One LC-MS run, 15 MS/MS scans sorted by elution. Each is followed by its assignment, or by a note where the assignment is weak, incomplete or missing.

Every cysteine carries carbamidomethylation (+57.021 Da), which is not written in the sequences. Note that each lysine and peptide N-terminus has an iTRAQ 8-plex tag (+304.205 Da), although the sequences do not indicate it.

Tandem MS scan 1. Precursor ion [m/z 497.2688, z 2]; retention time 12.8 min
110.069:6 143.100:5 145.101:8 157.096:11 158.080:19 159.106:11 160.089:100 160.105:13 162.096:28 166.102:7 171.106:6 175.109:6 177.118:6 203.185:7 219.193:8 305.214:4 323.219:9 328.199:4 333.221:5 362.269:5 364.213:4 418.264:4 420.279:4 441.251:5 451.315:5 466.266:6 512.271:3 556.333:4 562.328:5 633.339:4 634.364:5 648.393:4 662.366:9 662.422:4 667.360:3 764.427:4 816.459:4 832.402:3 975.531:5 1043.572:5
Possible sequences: no confident match

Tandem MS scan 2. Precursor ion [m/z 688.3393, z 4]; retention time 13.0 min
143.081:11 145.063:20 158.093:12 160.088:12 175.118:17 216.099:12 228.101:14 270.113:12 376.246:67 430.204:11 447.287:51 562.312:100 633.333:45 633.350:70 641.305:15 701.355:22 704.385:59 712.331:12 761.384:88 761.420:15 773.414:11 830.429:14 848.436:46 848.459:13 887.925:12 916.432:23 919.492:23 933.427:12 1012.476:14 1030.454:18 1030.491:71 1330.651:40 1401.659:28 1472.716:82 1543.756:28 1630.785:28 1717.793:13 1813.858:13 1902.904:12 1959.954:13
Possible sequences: unassigned

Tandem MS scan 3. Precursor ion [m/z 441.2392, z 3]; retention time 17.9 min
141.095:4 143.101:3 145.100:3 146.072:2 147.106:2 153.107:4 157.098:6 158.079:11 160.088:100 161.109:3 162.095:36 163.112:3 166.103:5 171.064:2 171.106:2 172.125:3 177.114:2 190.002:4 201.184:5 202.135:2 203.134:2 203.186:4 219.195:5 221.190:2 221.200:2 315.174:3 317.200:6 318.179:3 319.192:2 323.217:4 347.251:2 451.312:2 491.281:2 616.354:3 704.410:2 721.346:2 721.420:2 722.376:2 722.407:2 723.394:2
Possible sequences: no reliable match

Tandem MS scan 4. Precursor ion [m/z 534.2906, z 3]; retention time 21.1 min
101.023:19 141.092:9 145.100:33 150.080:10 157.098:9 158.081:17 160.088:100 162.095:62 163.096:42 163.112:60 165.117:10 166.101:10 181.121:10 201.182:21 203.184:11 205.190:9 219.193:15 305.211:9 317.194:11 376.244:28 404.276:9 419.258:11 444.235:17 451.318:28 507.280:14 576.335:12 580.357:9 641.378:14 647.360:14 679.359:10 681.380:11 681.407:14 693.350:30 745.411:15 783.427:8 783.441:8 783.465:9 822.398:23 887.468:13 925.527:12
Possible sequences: unknown

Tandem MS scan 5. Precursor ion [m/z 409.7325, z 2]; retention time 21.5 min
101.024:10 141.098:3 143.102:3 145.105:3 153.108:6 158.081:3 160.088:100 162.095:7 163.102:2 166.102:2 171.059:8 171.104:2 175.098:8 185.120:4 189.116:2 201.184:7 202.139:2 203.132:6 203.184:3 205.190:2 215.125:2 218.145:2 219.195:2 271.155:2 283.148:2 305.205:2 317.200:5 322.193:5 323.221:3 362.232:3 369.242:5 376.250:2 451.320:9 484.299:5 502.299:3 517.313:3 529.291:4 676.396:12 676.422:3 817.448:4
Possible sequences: unassigned

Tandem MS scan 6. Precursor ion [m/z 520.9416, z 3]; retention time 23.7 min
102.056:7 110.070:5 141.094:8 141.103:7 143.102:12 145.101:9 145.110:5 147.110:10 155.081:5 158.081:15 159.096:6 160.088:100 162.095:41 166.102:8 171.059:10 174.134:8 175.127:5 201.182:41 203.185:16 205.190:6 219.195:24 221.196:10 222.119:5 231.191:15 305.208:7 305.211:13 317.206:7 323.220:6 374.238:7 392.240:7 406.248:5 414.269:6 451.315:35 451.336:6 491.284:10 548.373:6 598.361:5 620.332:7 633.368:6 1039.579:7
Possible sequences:
  WEVDEM(ox)K, weak
Fragment assignments: y(1) = 451.315 | cleaved tag = 305.211 | b(1) = 491.284 | b(2) = 620.332 | E immonium = 102.056 | y(2) = 598.361

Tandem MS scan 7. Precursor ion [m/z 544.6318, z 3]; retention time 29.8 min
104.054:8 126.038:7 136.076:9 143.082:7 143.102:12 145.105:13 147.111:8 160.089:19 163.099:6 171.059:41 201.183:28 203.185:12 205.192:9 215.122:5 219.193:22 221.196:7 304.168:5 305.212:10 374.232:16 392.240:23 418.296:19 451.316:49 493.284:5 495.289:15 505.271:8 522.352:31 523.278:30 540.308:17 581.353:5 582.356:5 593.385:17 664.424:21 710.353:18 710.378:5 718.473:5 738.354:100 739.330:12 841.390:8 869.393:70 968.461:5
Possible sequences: unidentified

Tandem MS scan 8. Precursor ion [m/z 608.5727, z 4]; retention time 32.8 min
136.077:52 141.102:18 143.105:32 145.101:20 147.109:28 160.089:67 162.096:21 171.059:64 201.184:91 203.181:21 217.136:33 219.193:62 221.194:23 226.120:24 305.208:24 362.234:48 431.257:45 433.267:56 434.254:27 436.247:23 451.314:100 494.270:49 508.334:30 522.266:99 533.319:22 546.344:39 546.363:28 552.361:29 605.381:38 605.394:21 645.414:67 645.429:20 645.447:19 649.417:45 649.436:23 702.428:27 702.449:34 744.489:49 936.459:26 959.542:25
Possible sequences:
  GCPFTSFNVQDPQPTK, weak
Fragment assignments: y(1) = 451.314 | b(2) = 522.266 | a(2) = 494.270 | b(1) = 362.234 | y(3) = 649.417 | y(2) = 552.361 | b(6)-H2O = 936.459

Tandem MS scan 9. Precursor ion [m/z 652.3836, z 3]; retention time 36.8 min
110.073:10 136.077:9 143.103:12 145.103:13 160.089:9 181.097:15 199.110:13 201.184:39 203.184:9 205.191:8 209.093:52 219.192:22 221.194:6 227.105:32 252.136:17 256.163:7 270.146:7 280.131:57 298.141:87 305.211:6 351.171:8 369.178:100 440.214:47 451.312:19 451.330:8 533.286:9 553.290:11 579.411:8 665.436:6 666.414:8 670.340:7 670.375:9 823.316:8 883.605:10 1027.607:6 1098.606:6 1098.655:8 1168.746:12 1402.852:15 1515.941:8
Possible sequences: no peptide assigned

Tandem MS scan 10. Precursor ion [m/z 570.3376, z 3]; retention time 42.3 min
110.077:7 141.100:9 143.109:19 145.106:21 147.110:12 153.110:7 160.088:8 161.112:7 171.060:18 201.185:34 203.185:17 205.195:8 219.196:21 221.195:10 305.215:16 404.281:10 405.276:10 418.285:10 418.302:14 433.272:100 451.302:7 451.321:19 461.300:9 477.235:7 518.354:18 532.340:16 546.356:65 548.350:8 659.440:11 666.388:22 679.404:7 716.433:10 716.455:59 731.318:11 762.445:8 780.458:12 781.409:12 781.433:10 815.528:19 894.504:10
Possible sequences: unknown

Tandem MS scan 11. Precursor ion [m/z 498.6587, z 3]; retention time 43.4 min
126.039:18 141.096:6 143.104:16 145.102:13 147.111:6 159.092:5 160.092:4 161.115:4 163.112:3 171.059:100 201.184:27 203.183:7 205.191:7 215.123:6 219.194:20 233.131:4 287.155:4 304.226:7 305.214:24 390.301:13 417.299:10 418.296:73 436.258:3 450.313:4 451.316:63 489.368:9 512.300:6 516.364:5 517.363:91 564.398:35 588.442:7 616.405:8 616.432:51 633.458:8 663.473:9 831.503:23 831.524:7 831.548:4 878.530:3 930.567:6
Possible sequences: unidentified

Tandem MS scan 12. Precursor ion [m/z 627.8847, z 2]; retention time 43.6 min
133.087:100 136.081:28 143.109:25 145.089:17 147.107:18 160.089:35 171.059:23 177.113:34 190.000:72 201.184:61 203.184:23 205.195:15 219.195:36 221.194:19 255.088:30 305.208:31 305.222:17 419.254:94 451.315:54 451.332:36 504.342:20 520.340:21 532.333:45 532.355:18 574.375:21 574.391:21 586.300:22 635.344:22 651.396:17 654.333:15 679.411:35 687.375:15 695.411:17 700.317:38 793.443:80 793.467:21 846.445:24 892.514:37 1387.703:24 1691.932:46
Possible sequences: unidentified

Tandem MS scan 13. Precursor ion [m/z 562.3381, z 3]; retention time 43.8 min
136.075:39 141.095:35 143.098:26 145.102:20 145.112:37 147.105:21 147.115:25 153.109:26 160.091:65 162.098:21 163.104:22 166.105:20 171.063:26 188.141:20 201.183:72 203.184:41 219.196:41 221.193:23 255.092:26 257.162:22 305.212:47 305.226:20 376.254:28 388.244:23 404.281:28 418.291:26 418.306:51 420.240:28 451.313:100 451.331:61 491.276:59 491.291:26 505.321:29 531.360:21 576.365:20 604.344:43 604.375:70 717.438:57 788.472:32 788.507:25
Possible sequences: none found

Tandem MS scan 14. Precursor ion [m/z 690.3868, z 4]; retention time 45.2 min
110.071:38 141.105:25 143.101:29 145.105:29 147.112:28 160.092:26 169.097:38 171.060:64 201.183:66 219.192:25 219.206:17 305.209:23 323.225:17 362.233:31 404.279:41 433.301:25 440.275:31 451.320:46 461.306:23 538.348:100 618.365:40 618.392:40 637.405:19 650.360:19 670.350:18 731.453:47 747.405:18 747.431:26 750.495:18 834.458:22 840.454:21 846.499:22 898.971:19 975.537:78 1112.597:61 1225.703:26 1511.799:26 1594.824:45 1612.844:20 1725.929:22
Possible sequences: no confident match

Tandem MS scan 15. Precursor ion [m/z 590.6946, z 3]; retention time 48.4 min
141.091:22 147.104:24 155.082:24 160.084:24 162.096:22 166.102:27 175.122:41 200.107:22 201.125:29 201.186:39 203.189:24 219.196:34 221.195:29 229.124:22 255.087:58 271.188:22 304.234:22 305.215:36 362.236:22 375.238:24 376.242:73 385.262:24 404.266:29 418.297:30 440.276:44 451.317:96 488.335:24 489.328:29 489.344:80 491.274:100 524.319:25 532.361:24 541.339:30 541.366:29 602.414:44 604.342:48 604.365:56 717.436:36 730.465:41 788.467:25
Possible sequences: not identified

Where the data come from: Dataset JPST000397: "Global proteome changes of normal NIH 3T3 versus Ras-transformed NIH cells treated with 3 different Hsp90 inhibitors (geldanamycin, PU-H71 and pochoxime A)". This sample is of Mus musculus origin. Sample conditions: material: cultured fibroblast cells; time: 24 h treatment; medium: DMEM with 10% fetal bovine serum; mixed in run: normal NIH-3T3 and Ras-transformed NIH-3T3 cells treated with vehicle (DMSO), geldanamycin, PU-H71 or pochoxime A. The digestion used trypsin. Spectra from TripleTOF 5600.